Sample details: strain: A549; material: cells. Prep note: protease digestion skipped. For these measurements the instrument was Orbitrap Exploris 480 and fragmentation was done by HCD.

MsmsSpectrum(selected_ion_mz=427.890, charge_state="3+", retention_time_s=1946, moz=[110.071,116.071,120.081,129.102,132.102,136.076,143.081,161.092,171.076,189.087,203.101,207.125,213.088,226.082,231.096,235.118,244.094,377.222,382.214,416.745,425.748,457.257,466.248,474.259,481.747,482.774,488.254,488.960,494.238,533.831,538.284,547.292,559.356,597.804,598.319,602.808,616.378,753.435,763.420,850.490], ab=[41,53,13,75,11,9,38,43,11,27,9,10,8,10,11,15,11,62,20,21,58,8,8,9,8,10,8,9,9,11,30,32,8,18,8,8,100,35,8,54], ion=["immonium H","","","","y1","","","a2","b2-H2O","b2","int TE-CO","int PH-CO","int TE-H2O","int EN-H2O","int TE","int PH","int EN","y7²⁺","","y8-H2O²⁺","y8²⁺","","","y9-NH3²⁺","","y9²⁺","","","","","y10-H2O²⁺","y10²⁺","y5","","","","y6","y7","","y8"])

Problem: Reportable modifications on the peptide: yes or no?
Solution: No modifications to list.

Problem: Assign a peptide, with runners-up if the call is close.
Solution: STENPHGARLSL - 0.99

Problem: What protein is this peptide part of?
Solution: Tetratricopeptide repeat protein 4 (TTC4, O95801, Homo sapiens), residues 257 to 268.

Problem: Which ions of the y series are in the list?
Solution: y1, y5, y6, y7, y8, y9 and y10.

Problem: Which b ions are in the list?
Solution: b2.

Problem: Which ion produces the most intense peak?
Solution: m/z: 616.378 | Ion: y6 | Description: the last 6 residues (GARLSL), charge 1+